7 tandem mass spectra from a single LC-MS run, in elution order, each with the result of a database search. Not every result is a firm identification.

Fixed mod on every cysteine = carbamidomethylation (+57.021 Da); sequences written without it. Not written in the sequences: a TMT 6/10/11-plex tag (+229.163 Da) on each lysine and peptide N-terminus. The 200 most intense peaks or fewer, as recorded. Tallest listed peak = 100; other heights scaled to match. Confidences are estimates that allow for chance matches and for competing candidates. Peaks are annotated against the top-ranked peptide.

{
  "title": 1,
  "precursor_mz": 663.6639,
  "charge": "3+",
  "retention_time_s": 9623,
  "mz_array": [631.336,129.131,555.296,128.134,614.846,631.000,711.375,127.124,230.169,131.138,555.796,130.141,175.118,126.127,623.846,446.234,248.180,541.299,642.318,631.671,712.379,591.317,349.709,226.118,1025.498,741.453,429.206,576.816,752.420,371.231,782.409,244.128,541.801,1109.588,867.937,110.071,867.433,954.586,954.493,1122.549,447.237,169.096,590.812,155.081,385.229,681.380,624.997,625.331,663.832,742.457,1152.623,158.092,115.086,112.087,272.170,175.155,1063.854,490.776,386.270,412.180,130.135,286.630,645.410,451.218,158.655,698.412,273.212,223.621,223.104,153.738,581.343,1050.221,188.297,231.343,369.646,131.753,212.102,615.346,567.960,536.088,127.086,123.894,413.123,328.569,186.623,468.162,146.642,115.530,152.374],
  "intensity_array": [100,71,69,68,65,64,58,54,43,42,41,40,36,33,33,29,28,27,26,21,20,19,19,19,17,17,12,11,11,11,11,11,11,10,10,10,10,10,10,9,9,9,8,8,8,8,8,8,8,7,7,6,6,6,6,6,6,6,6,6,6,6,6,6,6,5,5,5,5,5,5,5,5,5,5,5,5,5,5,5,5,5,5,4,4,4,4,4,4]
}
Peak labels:
m/z 175.118: y(1)
m/z 446.234: y(4)
m/z 223.621: y(4)(2+)
m/z 386.270: b(1)
m/z 698.412: b(4)
m/z 349.709: b(4)(2+)
m/z 385.229: b(5)(2+)
m/z 490.776: b(8)(2+)
m/z 1109.588: b(9)
m/z 555.296: b(9)(2+)
m/z 590.812: b(10)(2+)
m/z 158.092: y(1)-NH3
m/z 429.206: y(4)-NH3
m/z 711.375: y(7)-H3PO4
m/z 782.409: y(8)-H3PO4
m/z 1025.498: y(11)-H3PO4
m/z 1122.549: y(12)-H3PO4
m/z 681.380: b(4)-NH3
m/z 752.420: b(5)-NH3
m/z 631.000: parent-H3PO4(3+)
m/z 212.102: int(PGG)
m/z 226.118: int(APG)
m/z 412.180: int(PGGEA)
m/z 112.087: Imm-R-NH3
m/z 230.169: cleaved tag
m/z 126.127: reporter ion
m/z 127.124: reporter ion
m/z 128.134: reporter ion
m/z 129.131: reporter ion
m/z 130.135: reporter ion
m/z 130.141: reporter ion
m/z 131.138: reporter ion
m/z 447.237: y(4) iso1
m/z 555.796: b(9)(2+) iso1
m/z 631.336: parent-H3PO4(3+) iso1
m/z 631.671: parent-H3PO4(3+) iso2
m/z 712.379: y(7)-H3PO4 iso1
Possible identities:
- RPTNAPGGEAPS[Phospho]VPSSR [0.99]

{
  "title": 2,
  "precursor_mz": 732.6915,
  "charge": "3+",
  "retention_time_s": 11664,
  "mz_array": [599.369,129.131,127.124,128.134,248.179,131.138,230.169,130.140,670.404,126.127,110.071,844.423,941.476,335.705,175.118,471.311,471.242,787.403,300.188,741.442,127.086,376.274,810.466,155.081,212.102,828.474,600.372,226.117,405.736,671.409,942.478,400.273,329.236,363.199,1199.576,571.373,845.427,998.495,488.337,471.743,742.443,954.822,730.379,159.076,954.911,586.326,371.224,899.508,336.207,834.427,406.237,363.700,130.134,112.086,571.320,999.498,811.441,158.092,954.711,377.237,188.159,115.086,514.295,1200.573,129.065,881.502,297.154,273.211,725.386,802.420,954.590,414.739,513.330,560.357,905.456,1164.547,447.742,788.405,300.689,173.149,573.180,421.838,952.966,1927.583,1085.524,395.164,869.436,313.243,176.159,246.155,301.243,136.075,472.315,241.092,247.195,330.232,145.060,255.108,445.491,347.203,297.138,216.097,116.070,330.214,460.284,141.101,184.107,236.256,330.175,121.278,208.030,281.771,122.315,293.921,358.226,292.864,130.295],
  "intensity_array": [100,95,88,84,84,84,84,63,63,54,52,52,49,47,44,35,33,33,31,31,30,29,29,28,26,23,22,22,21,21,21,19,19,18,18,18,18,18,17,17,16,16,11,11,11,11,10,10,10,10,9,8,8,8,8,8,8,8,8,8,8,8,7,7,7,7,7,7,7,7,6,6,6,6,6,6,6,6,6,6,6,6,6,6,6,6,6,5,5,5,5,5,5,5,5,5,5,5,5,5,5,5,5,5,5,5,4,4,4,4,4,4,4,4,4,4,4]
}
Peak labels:
m/z 175.118: y(1)
m/z 246.155: y(2)
m/z 347.203: y(3)
m/z 460.284: y(4)
m/z 329.236: b(1)
m/z 400.273: b(2)
m/z 471.311: b(3)
m/z 599.369: b(4)
m/z 670.404: b(5)
m/z 741.442: b(6)
m/z 828.474: b(7)
m/z 899.508: b(8)
m/z 158.092: y(1)-NH3
m/z 330.175: y(3)-NH3
m/z 586.326: y(6)-H3PO4
m/z 730.379: y(8)-H3PO4
m/z 787.403: y(9)-H3PO4
m/z 844.423: y(10)-H3PO4
m/z 941.476: y(11)-H3PO4
m/z 471.242: y(11)-H3PO4(2+)
m/z 998.495: y(12)-H3PO4
m/z 1085.524: y(13)-H3PO4
m/z 1199.576: y(15)-H3PO4
m/z 810.466: b(7)-H2O
m/z 811.441: b(7)-NH3
m/z 881.502: b(8)-H2O
m/z 301.243: a(1)
m/z 571.373: a(4)
m/z 127.086: int(GP-CO)
m/z 129.065: int(AG)
m/z 145.060: int(GS)
m/z 155.081: int(GP)
m/z 159.076: int(AS)
m/z 212.102: int(GPG)
m/z 216.097: int(SAG)
m/z 112.086: Imm-R-NH3
m/z 230.169: cleaved tag
m/z 126.127: reporter ion
m/z 127.124: reporter ion
m/z 128.134: reporter ion
m/z 129.131: reporter ion
m/z 130.134: reporter ion
m/z 130.140: reporter ion
m/z 131.138: reporter ion
m/z 471.743: y(11)-H3PO4(2+) iso1
m/z 472.315: b(3) iso1
m/z 600.372: b(4) iso1
m/z 671.409: b(5) iso1
m/z 742.443: b(6) iso1
m/z 788.405: y(9)-H3PO4 iso1
m/z 845.427: y(10)-H3PO4 iso1
m/z 942.478: y(11)-H3PO4 iso1
m/z 999.498: y(12)-H3PO4 iso1
m/z 1200.573: y(15)-H3PO4 iso1
Possible identities:
- VAAQAASAGGSGPGGGSGS[Phospho]LTAR [0.80]
- VAAQAASAGGSGPGGGS[Phospho]GSLTAR [0.20]
Too few site-determining ions to place the modification firmly.

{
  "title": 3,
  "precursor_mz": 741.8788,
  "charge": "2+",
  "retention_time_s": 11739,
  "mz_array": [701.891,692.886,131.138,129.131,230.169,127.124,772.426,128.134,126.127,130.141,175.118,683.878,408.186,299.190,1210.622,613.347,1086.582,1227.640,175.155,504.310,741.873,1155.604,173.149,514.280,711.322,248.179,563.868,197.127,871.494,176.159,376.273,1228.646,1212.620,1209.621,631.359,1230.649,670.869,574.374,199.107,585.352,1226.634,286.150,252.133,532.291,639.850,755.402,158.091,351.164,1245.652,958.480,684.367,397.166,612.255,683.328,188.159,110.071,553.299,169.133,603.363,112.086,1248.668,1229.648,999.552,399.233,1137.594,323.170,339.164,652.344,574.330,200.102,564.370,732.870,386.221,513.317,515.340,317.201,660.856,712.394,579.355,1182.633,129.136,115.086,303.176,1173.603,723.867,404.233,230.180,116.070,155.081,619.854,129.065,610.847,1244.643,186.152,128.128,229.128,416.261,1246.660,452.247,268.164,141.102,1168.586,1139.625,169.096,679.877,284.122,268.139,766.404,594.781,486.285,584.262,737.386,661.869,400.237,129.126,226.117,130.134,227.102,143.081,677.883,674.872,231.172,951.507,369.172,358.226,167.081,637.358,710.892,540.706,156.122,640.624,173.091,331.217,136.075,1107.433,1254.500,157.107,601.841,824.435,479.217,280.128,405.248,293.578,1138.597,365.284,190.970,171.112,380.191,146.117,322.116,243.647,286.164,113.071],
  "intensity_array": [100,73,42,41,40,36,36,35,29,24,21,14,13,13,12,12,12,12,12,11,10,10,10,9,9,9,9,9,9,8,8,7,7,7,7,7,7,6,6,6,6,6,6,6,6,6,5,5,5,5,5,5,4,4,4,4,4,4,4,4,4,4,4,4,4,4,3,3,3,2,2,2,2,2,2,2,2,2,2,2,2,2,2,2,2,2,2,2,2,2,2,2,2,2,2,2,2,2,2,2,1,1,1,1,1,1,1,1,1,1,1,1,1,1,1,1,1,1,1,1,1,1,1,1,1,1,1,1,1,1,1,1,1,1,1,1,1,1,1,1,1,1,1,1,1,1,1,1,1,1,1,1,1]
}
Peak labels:
m/z 175.118: y(1)
m/z 303.176: y(3)
m/z 416.261: y(4)
m/z 574.330: y(6)
m/z 772.426: y(8)
m/z 871.494: y(9)
m/z 999.552: y(10)
m/z 1086.582: y(11)
m/z 397.166: b(1)
m/z 612.255: b(3)
m/z 711.322: b(4)
m/z 157.107: y(1)-H2O
m/z 158.091: y(1)-NH3
m/z 229.128: y(2)-NH3
m/z 286.150: y(3)-NH3
m/z 399.233: y(4)-NH3
m/z 755.402: y(8)-NH3
m/z 386.221: b(2)-H3PO4
m/z 514.280: b(3)-H3PO4
m/z 613.347: b(4)-H3PO4
m/z 1139.625: b(10)-H3PO4
m/z 369.172: a(1)
m/z 584.262: a(3)
m/z 683.328: a(4)
m/z 692.886: parent-H3PO4(2+)
m/z 732.870: parent-H2O(2+)
m/z 741.873: parent(2+)
m/z 112.086: Imm-R-NH3
m/z 230.169: cleaved tag
m/z 126.127: reporter ion
m/z 127.124: reporter ion
m/z 128.128: reporter ion
m/z 128.134: reporter ion
m/z 129.126: reporter ion
m/z 129.131: reporter ion
m/z 129.136: reporter ion
m/z 130.134: reporter ion
m/z 130.141: reporter ion
m/z 131.138: reporter ion
m/z 231.172: cleaved tag iso1
m/z 400.237: y(4)-NH3 iso1
Possible identities:
- S[Phospho]SQVPTGTLGAR [0.99]

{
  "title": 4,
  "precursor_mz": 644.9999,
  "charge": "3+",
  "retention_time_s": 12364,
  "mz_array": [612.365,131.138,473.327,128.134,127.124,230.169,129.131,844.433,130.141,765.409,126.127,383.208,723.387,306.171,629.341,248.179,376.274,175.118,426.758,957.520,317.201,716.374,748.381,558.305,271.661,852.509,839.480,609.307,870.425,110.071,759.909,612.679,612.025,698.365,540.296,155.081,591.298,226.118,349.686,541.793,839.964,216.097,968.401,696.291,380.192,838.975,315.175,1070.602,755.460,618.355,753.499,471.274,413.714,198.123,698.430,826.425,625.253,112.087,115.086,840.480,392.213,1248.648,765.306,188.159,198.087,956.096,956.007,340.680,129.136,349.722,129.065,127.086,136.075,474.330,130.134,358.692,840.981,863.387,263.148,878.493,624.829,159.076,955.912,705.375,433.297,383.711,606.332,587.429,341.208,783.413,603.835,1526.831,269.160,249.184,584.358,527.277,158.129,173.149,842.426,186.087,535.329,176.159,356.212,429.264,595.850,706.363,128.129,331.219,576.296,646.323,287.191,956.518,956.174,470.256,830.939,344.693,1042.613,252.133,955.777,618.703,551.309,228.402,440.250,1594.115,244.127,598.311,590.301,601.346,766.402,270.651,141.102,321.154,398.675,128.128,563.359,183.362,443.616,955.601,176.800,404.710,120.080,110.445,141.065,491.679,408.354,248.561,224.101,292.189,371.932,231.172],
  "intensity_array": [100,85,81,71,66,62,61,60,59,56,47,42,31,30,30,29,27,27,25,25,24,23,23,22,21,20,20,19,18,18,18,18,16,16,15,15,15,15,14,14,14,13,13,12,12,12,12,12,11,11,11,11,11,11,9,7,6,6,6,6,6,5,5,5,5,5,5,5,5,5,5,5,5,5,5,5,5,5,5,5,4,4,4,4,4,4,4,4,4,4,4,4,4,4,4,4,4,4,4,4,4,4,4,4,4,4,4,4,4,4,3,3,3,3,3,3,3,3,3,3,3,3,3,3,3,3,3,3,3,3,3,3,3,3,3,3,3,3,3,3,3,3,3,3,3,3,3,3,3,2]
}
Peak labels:
m/z 175.118: y(1)
m/z 331.219: y(2)
m/z 271.661: y(4)(2+)
m/z 863.387: y(7)
m/z 609.307: y(10)(2+)
m/z 317.201: b(1)
m/z 471.274: b(3)
m/z 558.305: b(4)
m/z 629.341: b(5)
m/z 716.374: b(6)
m/z 844.433: b(7)
m/z 957.520: b(8)
m/z 1070.602: b(9)
m/z 263.148: y(4)-NH3(2+)
m/z 306.171: y(5)-H3PO4(2+)
m/z 765.409: y(7)-H3PO4
m/z 383.208: y(7)-H3PO4(2+)
m/z 878.493: y(8)-H3PO4
m/z 603.835: y(11)-H3PO4(2+)
m/z 759.909: y(15)-H3PO4(2+)
m/z 540.296: b(4)-H2O
m/z 698.365: b(6)-H2O
m/z 826.425: b(7)-H2O
m/z 601.346: a(5)
m/z 198.087: int(GSA-H2O)
m/z 216.097: int(GSA)
m/z 112.087: Imm-R-NH3
m/z 230.169: cleaved tag
m/z 126.127: reporter ion
m/z 127.124: reporter ion
m/z 128.128: reporter ion
m/z 128.129: reporter ion
m/z 128.134: reporter ion
m/z 129.131: reporter ion
m/z 129.136: reporter ion
m/z 130.134: reporter ion
m/z 130.141: reporter ion
m/z 131.138: reporter ion
m/z 231.172: cleaved tag iso1
m/z 383.711: y(7)-H3PO4(2+) iso1
Possible identities:
- SPGSASQLLPGS[Phospho]PNRR [0.99]

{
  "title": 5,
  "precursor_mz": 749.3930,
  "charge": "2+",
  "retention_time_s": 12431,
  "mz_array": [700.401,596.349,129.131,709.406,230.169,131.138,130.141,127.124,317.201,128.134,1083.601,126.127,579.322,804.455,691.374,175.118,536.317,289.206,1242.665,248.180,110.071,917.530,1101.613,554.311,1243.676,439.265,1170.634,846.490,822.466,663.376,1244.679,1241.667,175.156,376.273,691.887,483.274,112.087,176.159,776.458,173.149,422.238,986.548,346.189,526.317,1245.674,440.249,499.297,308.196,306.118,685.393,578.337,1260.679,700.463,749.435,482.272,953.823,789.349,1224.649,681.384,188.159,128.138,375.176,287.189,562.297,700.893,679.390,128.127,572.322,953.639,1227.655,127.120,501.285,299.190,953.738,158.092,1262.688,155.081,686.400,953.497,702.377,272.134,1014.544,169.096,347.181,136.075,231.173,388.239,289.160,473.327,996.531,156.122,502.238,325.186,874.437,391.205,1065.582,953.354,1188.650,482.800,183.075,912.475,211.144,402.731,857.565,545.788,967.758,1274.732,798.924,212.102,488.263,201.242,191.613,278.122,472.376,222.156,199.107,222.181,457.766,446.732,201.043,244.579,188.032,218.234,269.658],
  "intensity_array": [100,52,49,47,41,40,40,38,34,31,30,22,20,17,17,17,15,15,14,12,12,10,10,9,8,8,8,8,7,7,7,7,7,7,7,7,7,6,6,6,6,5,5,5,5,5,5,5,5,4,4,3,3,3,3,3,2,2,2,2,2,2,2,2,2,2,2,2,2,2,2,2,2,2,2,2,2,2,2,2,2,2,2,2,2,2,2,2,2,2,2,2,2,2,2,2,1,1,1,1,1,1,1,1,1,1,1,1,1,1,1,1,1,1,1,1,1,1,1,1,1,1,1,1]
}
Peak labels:
m/z 175.118: y(1)
m/z 289.160: y(2)
m/z 499.297: y(4)
m/z 596.349: y(5)
m/z 846.490: y(7)
m/z 917.530: y(8)
m/z 317.201: b(1)
m/z 789.349: b(5)
m/z 158.092: y(1)-NH3
m/z 272.134: y(2)-NH3
m/z 482.272: y(4)-NH3
m/z 579.322: y(5)-NH3
m/z 986.548: y(9)-H3PO4
m/z 1083.601: y(10)-H3PO4
m/z 483.274: b(3)-H3PO4
m/z 554.311: b(4)-H3PO4
m/z 691.374: b(5)-H3PO4
m/z 346.189: b(5)-H3PO4(2+)
m/z 804.455: b(6)-H3PO4
m/z 402.731: b(6)-H3PO4(2+)
m/z 289.206: a(1)
m/z 700.401: parent-H3PO4(2+)
m/z 211.144: int(LP)
m/z 308.196: int(LPP)
m/z 325.186: int(PLN)
m/z 422.238: int(PPLN)
m/z 110.071: Imm-H
m/z 112.087: Imm-R-NH3
m/z 230.169: cleaved tag
m/z 126.127: reporter ion
m/z 127.120: reporter ion
m/z 127.124: reporter ion
m/z 128.127: reporter ion
m/z 128.134: reporter ion
m/z 128.138: reporter ion
m/z 129.131: reporter ion
m/z 130.141: reporter ion
m/z 131.138: reporter ion
m/z 231.173: cleaved tag iso1
Possible identities:
- SPS[Phospho]AHLPPLNR [0.95]

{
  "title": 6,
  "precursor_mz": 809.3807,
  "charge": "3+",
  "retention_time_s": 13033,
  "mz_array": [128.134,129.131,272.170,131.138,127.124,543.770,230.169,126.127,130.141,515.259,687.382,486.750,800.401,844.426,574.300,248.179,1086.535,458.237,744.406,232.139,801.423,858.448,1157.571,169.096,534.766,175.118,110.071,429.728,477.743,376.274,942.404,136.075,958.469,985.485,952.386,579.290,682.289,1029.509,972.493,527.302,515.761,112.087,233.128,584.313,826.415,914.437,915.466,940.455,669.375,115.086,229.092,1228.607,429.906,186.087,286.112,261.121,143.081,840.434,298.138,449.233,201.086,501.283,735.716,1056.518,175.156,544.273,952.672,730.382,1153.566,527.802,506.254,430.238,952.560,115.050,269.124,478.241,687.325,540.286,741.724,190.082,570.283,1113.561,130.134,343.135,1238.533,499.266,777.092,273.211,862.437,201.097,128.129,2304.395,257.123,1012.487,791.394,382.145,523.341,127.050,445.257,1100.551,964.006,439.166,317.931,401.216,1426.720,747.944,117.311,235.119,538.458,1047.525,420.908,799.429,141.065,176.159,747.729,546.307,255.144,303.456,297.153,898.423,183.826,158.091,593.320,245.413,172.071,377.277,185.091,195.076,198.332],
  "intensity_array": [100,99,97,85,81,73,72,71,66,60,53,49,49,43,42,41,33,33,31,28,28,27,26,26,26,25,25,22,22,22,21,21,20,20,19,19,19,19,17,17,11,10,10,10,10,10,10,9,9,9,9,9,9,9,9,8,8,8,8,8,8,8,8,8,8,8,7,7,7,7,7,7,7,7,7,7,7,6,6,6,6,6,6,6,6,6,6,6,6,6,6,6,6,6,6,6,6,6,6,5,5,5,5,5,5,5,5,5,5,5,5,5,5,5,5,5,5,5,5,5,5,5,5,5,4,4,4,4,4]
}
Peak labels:
m/z 175.118: y(1)
m/z 272.170: y(2)
m/z 439.166: y(3)
m/z 682.289: y(6)
m/z 942.404: y(8)
m/z 445.257: b(2)
m/z 574.300: b(3)
m/z 687.382: b(4)
m/z 744.406: b(5)
m/z 801.423: b(6)
m/z 858.448: b(7)
m/z 915.466: b(8)
m/z 972.493: b(9)
m/z 1029.509: b(10)
m/z 1086.535: b(11)
m/z 1157.571: b(12)
m/z 1228.607: b(13)
m/z 158.091: y(1)-NH3
m/z 255.144: y(2)-NH3
m/z 584.313: y(6)-H3PO4
m/z 844.426: y(8)-H3PO4
m/z 958.469: y(9)-H3PO4
m/z 515.259: y(10)-H3PO4(2+)
m/z 1100.551: y(11)-H3PO4
m/z 669.375: b(4)-H2O
m/z 840.434: b(7)-H2O
m/z 1012.487: b(10)-NH3
m/z 546.307: a(3)
m/z 115.050: int(GG)
m/z 115.086: int(AA-CO)
m/z 143.081: int(AA)
m/z 172.071: int(GGG)
m/z 186.087: int(AN)
m/z 229.092: int(GGGG)
m/z 233.128: int(PY-CO)
m/z 257.123: int(AAN)
m/z 261.121: int(PY)
m/z 112.087: Imm-R-NH3
m/z 136.075: Imm-Y
m/z 230.169: cleaved tag
m/z 126.127: reporter ion
m/z 127.124: reporter ion
m/z 128.129: reporter ion
m/z 128.134: reporter ion
m/z 129.131: reporter ion
m/z 130.134: reporter ion
m/z 130.141: reporter ion
m/z 131.138: reporter ion
m/z 515.761: y(10)-H3PO4(2+) iso1
Possible identities:
- TNEIGGGGGGGAAAANPYAATS[Phospho]PR [0.95]

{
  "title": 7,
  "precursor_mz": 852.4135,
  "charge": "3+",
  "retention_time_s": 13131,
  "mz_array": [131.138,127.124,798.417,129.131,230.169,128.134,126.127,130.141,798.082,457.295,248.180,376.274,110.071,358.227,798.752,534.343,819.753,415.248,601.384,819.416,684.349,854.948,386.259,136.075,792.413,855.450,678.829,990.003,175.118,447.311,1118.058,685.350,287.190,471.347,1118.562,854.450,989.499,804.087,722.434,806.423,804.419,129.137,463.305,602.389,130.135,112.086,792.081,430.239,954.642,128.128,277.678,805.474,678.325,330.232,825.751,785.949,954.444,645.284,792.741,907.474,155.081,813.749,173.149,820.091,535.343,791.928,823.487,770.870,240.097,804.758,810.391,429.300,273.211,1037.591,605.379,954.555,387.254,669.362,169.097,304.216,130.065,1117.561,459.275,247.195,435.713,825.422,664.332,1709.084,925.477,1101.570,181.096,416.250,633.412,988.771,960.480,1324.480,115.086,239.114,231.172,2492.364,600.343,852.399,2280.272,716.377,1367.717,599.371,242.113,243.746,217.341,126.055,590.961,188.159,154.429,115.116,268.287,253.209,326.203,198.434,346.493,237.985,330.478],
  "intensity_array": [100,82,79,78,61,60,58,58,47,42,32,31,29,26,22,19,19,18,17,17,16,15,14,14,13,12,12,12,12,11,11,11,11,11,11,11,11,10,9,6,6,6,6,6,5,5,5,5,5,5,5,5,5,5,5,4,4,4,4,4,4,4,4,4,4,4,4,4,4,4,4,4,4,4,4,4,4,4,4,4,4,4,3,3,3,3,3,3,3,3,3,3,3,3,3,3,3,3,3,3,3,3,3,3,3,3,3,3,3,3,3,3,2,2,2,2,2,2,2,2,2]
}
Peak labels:
m/z 175.118: y(1)
m/z 358.227: b(1)
m/z 457.295: b(2)
m/z 722.434: b(5)
m/z 823.487: b(6)
m/z 1101.570: b(8)
m/z 430.239: y(4)-CH4SO
m/z 600.343: y(6)-CH4SO
m/z 435.713: y(8)-H3PO4(2+)
m/z 678.829: y(13)-H3PO4(2+)
m/z 805.474: b(6)-H2O
m/z 330.232: a(1)
m/z 429.300: a(2)
m/z 852.399: parent(3+)
m/z 645.284: int(PPATYD)
m/z 110.071: Imm-H
m/z 112.086: Imm-R-NH3
m/z 136.075: Imm-Y
m/z 230.169: cleaved tag
m/z 126.127: reporter ion
m/z 127.124: reporter ion
m/z 128.128: reporter ion
m/z 128.134: reporter ion
m/z 129.131: reporter ion
m/z 129.137: reporter ion
m/z 130.135: reporter ion
m/z 130.141: reporter ion
m/z 131.138: reporter ion
m/z 231.172: cleaved tag iso1
Possible identities:
- QVPPATYDGTNITHS[Phospho]AVATM[Oxidation]R [0.85]

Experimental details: Sample origin: Chlamydomonas reinhardtii. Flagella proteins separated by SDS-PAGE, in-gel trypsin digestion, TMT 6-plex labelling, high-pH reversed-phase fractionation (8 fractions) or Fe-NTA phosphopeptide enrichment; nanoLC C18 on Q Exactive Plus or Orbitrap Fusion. Experimental condition: method: TMT 6-plex, Q Exactive Plus. The digestion used trypsin. Fragmentation by HCD.